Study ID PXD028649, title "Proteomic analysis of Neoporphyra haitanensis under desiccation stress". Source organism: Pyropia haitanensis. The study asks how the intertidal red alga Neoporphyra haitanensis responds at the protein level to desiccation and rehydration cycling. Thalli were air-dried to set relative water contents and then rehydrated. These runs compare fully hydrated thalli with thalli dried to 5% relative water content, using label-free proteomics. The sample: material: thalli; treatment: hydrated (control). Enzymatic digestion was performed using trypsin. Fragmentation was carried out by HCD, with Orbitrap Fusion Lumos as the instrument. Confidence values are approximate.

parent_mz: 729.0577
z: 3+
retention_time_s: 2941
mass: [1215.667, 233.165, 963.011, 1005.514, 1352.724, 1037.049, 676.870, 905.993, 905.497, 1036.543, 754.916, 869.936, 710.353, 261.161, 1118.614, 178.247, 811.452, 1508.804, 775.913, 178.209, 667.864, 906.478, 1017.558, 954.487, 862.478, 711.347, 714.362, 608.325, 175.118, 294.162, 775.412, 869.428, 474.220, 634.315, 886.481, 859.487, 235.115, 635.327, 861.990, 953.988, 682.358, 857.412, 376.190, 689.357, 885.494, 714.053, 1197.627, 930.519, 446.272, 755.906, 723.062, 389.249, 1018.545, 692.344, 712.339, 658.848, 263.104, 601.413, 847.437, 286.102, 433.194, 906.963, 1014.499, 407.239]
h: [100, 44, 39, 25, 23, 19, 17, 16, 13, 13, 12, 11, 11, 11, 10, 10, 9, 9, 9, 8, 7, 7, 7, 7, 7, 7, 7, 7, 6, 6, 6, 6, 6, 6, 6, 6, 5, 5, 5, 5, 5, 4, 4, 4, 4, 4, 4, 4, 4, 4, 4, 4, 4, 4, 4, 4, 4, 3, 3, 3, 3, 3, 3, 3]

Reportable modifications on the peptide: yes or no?
The answer is no.

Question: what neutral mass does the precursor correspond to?
With 1.00728 as the proton mass, (m/z − 1.00728) × 3 = 2184.151 Da.

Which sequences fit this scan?
1. LFDSTIGVHPTSAEELVTLR, 99%

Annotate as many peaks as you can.
175.118  y1
233.165  a2
261.161  b2
263.104  int(FD)
376.190  b3
389.249  y3
407.239  int(IGVH)
601.413  y5
608.325  y11++
667.864  y12-H2O++
676.870  y12++
723.062  precursor-H2O+++
754.916  y14++
811.452  y15++
859.487  y7
861.990  y16++
905.497  y17++
905.993  y17++ M+1
930.519  y8
953.988  y18-H2O++
954.487  y18-NH3++
963.011  y18++
1017.558  y9
1036.543  y19++
1037.049  y19++ M+1
1118.614  y10
1197.627  y11-H2O
1215.667  y11
1352.724  y12
1508.804  y14

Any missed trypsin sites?
No missed sites.